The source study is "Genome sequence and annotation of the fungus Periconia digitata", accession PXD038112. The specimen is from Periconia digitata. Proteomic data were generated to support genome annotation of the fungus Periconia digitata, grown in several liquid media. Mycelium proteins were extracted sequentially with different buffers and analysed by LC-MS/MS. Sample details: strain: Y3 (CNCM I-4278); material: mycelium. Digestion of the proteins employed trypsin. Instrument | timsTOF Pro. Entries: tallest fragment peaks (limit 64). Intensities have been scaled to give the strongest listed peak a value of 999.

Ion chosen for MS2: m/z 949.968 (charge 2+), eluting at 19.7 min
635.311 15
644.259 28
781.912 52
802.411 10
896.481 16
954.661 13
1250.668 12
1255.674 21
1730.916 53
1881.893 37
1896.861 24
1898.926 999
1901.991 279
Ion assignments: 644.259 b6 | 802.411 y7 | 1255.674 y12 | 1898.926 parent
Putative peptide: [Acetyl]-SSNQNAPGLVSGHAQYVK, probability 60%
Observed mass: 1897.921 Da